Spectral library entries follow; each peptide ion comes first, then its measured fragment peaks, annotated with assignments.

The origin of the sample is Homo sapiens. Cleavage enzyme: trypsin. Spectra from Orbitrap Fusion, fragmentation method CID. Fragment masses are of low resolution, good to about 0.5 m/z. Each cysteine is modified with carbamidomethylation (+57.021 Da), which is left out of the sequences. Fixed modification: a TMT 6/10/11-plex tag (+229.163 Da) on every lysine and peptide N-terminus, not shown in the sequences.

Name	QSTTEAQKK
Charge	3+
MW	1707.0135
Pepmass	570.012
#mz  Intensity  assignment
230.16  111
330.24  37  a1
358.20  95  b1
367.31  21  y2^2
376.31  77  y1
431.47  48
445.23  26  b2
467.01  300  y4^2
467.84  21
517.72  49
518.48  19
531.34  26  y5^2
538.01  37
539.02  46
546.34  25  b3
549.72  49
552.40  52
555.52  180
558.50  36
561.01  70
561.79  59
564.35  251  precursor-H2O^3
581.96  42  y6^2
632.46  43  y7^2
652.96  31
667.05  82  b8^2 or y8-H2O^2
676.11  297  y8^2
676.96  64
731.59  53
740.16  179
741.03  44
766.74  62
767.55  111
768.65  44
775.69  999
776.65  960
777.58  394
778.52  38
790.15  23
847.43  23  b6
How sure: 0.99

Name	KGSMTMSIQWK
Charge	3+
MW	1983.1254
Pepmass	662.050
#mz  Intensity  assignment
336.75  110
376.29  471  y1
431.78  104  b4^2
482.27  235  b5^2
528.13  125
548.09  328  b6^2
557.01  101
562.40  734  y2
563.35  174  y2 isotope
582.35  205  b7-H2O^2
591.39  915  b7^2
592.26  159
629.95  134
630.84  103
633.56  152
638.96  497  b8-H2O^2
640.75  85
642.24  125
644.08  86
646.18  147
647.08  124
647.89  550  b8^2
652.62  199
656.20  337  precursor-H2O^3
657.10  111
673.51  128  y3-NH3
690.51  587  y3
691.46  137  y3 isotope
698.10  146
712.07  999  b9^2
712.91  87
731.46  95  b3
782.87  89
803.46  94  y4
805.14  136  b10^2
808.15  85
890.55  235  y5
913.76  370
914.76  362
915.68  301
How sure: 0.99

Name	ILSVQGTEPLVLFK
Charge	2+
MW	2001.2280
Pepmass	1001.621
#mz  Intensity  assignment
343.21  269  b1
376.34  309  y1
456.29  415  b2
523.40  475  y2
543.39  335  b3
544.24  166
624.34  174  b4-H2O
636.41  399  y3
642.42  323  b4
735.61  307  y4
750.55  185
770.53  462  b5
771.50  186  b5 isotope
827.63  188  b6
928.54  278  b7
945.57  999  y6
946.56  452  y6 isotope
980.01  158
990.64  242
992.53  171  precursor-H2O^2
993.28  512
1030.76  164
1039.44  239
1040.50  203
1057.62  762  b8
1058.62  470  b8 isotope
1074.75  288  y7
1075.84  241  y7 isotope
1232.75  606  y9
1233.77  452  y9 isotope
1267.81  179  b10
1343.84  183  y10-NH3
1344.81  190  y10-NH3 isotope
1360.87  320  y10
1361.76  237  y10 isotope
1367.80  180
1459.84  173  y11
1547.02  267  y12
1548.00  296  y12 isotope
1659.98  243  y13
How sure: 0.99